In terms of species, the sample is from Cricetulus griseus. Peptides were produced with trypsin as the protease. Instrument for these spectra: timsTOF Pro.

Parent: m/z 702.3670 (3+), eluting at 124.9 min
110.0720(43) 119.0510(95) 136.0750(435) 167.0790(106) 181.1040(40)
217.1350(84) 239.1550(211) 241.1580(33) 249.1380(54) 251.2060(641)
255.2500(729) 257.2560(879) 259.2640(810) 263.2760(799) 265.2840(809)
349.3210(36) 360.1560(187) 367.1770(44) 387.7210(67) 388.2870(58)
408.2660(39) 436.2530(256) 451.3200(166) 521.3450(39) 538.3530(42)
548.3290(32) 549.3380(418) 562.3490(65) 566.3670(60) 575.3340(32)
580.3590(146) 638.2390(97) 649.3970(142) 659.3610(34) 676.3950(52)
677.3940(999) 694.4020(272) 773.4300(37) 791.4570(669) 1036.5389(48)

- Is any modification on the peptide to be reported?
  Yes. On the peptide: a TMTpro tag on the N-terminus and a TMTpro tag on K12.

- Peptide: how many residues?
  12 residues.

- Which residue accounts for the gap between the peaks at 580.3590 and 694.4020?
  Taking the difference yields 114.0430, in agreement with asparagine (N), residue mass 114.0429.

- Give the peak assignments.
  451.3200 → y1
580.3590 → y2
694.4020 → y3
791.4570 → y4
436.2530 → b1
549.3380 → b2
677.3940 → b3
1036.5389 → b6
562.3490 → y2-H2O
676.3950 → y3-H2O
387.7210 → y4-NH3^2+
521.3450 → a2
649.3970 → a3
360.1560 → int(PFD)
638.2390 → int(PFDYD)
136.0750 → Y immonium

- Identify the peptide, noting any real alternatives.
  [TMTpro]-MLQPFDYDPNEK[TMTpro]
Confidence: 99%